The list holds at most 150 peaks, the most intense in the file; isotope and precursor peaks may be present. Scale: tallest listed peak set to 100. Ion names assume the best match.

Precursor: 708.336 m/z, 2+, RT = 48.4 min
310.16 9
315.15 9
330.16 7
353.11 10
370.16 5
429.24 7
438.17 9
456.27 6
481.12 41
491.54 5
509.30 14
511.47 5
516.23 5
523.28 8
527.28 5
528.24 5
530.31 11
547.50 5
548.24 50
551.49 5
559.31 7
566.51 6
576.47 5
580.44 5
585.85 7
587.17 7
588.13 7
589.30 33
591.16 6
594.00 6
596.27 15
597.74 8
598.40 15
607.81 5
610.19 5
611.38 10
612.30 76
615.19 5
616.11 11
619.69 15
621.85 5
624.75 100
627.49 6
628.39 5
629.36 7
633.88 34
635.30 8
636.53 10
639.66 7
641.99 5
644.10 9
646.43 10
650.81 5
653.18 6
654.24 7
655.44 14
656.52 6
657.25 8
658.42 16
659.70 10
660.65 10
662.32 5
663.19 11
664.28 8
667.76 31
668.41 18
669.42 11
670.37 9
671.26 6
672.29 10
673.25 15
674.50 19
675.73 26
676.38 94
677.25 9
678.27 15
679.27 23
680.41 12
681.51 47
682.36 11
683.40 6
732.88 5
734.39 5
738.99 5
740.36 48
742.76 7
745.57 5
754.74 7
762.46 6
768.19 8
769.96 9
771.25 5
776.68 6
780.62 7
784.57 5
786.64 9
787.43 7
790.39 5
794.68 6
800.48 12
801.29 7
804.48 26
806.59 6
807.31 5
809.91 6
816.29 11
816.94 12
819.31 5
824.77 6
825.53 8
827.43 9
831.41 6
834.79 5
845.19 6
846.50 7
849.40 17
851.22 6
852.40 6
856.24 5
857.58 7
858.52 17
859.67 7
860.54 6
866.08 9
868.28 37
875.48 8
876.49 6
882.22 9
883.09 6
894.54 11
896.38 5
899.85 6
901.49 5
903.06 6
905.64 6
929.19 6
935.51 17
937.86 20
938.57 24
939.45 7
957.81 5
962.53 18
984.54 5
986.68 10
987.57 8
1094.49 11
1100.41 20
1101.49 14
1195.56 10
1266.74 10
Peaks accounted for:
- 548.24: y5
- 676.38: y6 +K
- 804.48: y7 +Q
- 935.51: y8 +M
- 596.27: y10^2+ +QQ
- 353.11: b3 +[Gln->pyro-Glu]-QIQ
- 481.12: b4 +Q
- 612.30: b5 +M
- 740.36: b6 +Q
- 1094.49: b9 +KPE
- 1195.56: b10 +T
- 1266.74: b11 +A
- 633.88: b11^2+
- 677.25: y6 iso1
Peptide: [Gln->pyro-Glu]-QIQQMQKPETAM
Reliability: almost certain
Modified residues: cyclisation to pyroglutamate on the N-terminus
Calculated monoisotopic mass: 1414.6585 Da
Protein: Protein FAM81A (Fam81a, Q3UXZ6)
Position in protein: 353-364
Organism: Mus musculus
Measured neutral mass: 1414.657 Da

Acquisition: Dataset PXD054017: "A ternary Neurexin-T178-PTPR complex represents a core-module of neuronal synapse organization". Species listed for the study: Mus musculus and Rattus norvegicus. Recorded for this sample: material: brain membrane fraction; treatment: affinity purification with anti-TAFA1; method: Orbitrap Elite, CID top10. Proteolysis: trypsin. Fragmentation type: CID. Expect fragment mass errors of up to 0.5 m/z.